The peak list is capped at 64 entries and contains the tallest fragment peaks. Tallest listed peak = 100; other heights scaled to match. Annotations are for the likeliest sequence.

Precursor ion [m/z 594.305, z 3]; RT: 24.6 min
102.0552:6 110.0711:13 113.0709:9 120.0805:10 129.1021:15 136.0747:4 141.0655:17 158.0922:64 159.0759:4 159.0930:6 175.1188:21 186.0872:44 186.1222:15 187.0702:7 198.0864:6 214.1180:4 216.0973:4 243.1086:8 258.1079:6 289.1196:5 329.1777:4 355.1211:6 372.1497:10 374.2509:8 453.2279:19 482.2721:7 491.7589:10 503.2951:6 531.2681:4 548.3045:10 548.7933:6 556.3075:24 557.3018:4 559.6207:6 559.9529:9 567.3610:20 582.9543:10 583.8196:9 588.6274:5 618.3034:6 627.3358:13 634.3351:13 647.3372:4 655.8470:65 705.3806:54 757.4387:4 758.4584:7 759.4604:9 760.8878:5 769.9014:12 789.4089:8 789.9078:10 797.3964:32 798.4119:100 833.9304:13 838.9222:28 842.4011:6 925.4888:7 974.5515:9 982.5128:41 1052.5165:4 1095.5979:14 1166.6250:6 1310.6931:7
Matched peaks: [(102.0552, "Imm-E"), (136.0747, "Imm-Y"), (141.0655, "int. SA-H2O"), (158.0922, "a2+"), (159.0759, "int. SA"), (175.1188, "y1+"), (186.0872, "b2+"), (186.1222, "int. GK"), (187.0702, "int. GE"), (198.0864, "int. GSA-H2O"), (216.0973, "int. GSA"), (243.1086, "b3+"), (258.1079, "int. AGE"), (355.1211, "b4-NH3+"), (372.1497, "b4+"), (374.2509, "y3+"), (491.7589, "y8++"), (503.2951, "y4+"), (548.3045, "y9++"), (583.8196, "y10++"), (588.6274, "prec-NH3+++"), (627.3358, "y11++"), (634.3351, "y5+"), (647.3372, "y12-NH3++"), (655.8470, "y12++"), (705.3806, "y13++"), (769.9014, "y14++"), (789.4089, "y15-H2O++"), (789.9078, "y15-H2O++ M+1"), (797.3964, "y6+"), (798.4119, "y15++"), (833.9304, "y16++"), (925.4888, "y7+"), (982.5128, "y8+"), (1095.5979, "y9+"), (1166.6250, "y10+"), (1310.6931, "y12+")]
Sequence: NAGEVGSALGKYMEAKR, confident, 99%
Modifications: none; Molecular formula: C75H125N23O25S; Monoisotopic mass: 1779.8938 Da; Intensity explained: 73%; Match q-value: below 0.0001; Protein's organism: Akkermansia muciniphila; Precursor neutral mass: 1779.893 Da; Residues the ladder does not order: A15-K16

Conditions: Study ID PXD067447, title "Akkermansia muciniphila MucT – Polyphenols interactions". The origin of the sample is Akkermansia muciniphila ATCC BAA-835. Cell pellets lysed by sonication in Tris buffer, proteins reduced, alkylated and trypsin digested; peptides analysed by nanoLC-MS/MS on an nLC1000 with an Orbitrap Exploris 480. The sample: strain: MucT (ATCC BAA-835); material: cells; medium: basal medium; treatment: vehicle control; time: 21 h. The digest was prepared with trypsin. Spectra were recorded on Orbitrap Exploris 480 using HCD fragmentation.